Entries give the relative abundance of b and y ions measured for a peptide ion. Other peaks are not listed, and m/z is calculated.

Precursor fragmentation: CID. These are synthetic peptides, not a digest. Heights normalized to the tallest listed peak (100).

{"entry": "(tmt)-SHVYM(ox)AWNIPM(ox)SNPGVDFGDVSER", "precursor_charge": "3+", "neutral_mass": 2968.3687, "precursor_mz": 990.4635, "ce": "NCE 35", "moz": [317.20, 331.66, 358.70, 391.19, 432.22, 454.26, 467.74, 490.26, 553.33, 560.78, 589.28, 605.29, 617.80, 646.30, 662.31, 674.34, 689.82, 716.39, 722.87, 763.33, 796.38, 809.38, 811.86, 839.90, 863.43, 868.40, 896.92, 924.41, 925.42, 934.47, 945.45, 973.96, 1018.46, 1023.47, 1053.98, 1080.50, 1120.54, 1127.50, 1154.54, 1177.55, 1183.05, 1209.03, 1234.59, 1240.56, 1258.56, 1290.10, 1291.59, 1333.61, 1347.67, 1378.62, 1398.14, 1525.66, 1622.71, 1735.80, 1792.83, 1849.84], "RelativeIntensity": [1, 1, 2, 5, 9, 4, 14, 9, 10, 8, 13, 3, 82, 2, 12, 67, 2, 9, 3, 2, 8, 18, 77, 6, 9, 18, 69, 35, 19, 15, 8, 2, 4, 24, 1, 13, 11, 2, 12, 80, 2, 3, 16, 10, 2, 18, 14, 3, 100, 9, 5, 2, 56, 2, 4, 2], "annotation": ["b1", "y6^2", "b4^2", "y3", "b5^2", "b2", "b6^2", "y4", "b3", "b7^2", "y11^2", "y5", "b8^2", "y12^2", "y6", "b9^2", "y13^2", "b4", "b10^2", "y14^2", "b11^2", "y7", "y15^2", "b12^2", "b5", "y16^2", "b13^2", "y8", "y17^2", "b6", "b14^2", "b15^2", "y18^2", "y9", "y19^2", "y10", "b7", "y20^2", "b18^2", "y11", "b19^2", "y21^2", "b8", "b20^2", "y22^2", "b21^2", "y12", "b22^2", "b9", "y13", "b23^2", "y14", "y15", "y16", "b13", "y17"]}

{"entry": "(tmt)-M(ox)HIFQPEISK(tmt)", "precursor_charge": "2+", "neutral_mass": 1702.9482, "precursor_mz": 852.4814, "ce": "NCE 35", "moz": [376.28, 377.21, 401.75, 463.31, 514.26, 564.79, 576.39, 595.85, 627.35, 664.85, 705.43, 774.42, 802.49, 902.48, 930.55, 1077.61, 1128.57, 1190.70, 1241.66, 1327.76, 1328.69], "RelativeIntensity": [16, 9, 1, 15, 12, 6, 21, 1, 24, 12, 4, 32, 100, 38, 17, 54, 9, 15, 5, 14, 15], "annotation": ["y1", "b1", "y5^2", "y2", "b2", "b7^2", "y3", "y8^2", "b3", "b9^2", "y4", "b4", "y5", "b5", "y6", "y7", "b7", "y8", "b8", "y9", "b9"]}

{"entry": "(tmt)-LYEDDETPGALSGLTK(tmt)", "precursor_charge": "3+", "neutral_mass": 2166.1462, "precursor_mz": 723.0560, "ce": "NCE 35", "moz": [343.25, 367.73, 376.28, 424.28, 459.79, 477.32, 488.31, 506.32, 536.83, 587.36, 590.41, 635.36, 647.43, 651.88, 709.39, 734.46, 750.39, 766.90, 831.43, 847.55, 865.41, 912.96, 918.58, 975.60, 994.46, 1072.66, 1095.50, 1249.58, 1302.75, 1320.62, 1433.70], "RelativeIntensity": [4, 1, 100, 17, 3, 69, 3, 3, 37, 6, 41, 3, 41, 14, 6, 27, 4, 4, 20, 24, 6, 3, 1, 3, 17, 3, 61, 1, 3, 6, 4], "annotation": ["b1", "y5^2", "y1", "y6^2", "y7^2", "y2", "y8^2", "b2", "y9^2", "y10^2", "y3", "b3", "y4", "y11^2", "y12^2", "y5", "b4", "y13^2", "y14^2", "y6", "b5", "y15^2", "y7", "y8", "b6", "y9", "b7", "b9", "y11", "b10", "b11"]}

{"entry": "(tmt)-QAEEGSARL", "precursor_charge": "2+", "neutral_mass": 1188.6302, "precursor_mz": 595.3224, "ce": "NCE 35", "moz": [288.20, 358.23, 359.24, 429.27, 446.27, 503.29, 529.78, 558.31, 632.34, 687.35, 744.37, 761.38, 831.40, 832.42, 902.44], "RelativeIntensity": [2, 44, 8, 23, 3, 92, 82, 87, 57, 100, 20, 19, 31, 68, 28], "annotation": ["y2", "b1", "y3", "b2", "y4", "y5", "b8^2", "b3", "y6", "b4", "b5", "y7", "b6", "y8", "b7"]}

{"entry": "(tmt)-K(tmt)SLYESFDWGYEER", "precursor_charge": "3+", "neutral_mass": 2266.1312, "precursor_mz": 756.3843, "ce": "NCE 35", "moz": [294.22, 304.16, 337.73, 394.28, 475.81, 540.33, 583.84, 587.43, 596.27, 653.29, 657.38, 674.46, 714.89, 740.80, 787.54, 807.93, 836.44, 839.37, 840.86, 917.97, 950.61, 954.40, 982.50, 1047.02, 1079.65, 1101.46, 1166.68, 1188.50, 1317.54, 1428.78, 1480.60], "RelativeIntensity": [1, 7, 4, 5, 6, 13, 15, 2, 1, 8, 6, 1, 100, 1, 2, 4, 17, 46, 3, 8, 2, 6, 19, 6, 2, 3, 2, 6, 2, 1, 2], "annotation": ["b1^2", "y2", "b2^2", "b3^2", "b4^2", "b5^2", "b6^2", "b1", "y4", "y5", "b7^2", "b2", "b8^2", "y11^2", "b3", "b9^2", "b10^2", "y6", "y13^2", "b11^2", "b4", "y7", "b12^2", "b13^2", "b5", "y8", "b6", "y9", "y10", "b8", "y11"]}

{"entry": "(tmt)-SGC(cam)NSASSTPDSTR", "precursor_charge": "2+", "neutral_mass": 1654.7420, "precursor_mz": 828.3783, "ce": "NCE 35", "moz": [276.17, 317.20, 363.20, 374.22, 461.22, 478.23, 534.25, 575.28, 641.77, 648.30, 676.33, 735.33, 763.36, 806.37, 850.39, 893.40, 921.43, 980.43, 1008.46, 1081.48, 1122.50, 1282.53, 1293.56, 1339.55, 1380.59, 1481.64], "RelativeIntensity": [5, 8, 93, 4, 5, 2, 7, 24, 1, 17, 7, 20, 10, 81, 12, 23, 16, 21, 13, 50, 10, 4, 100, 15, 3, 9], "annotation": ["y2", "b1", "y3", "b2", "y9^2", "y4", "b3", "y5", "y12^2", "b4", "y6", "b5", "y7", "b6", "y8", "b7", "y9", "b8", "y10", "b9", "y11", "y12", "b11", "y13", "b12", "b13"]}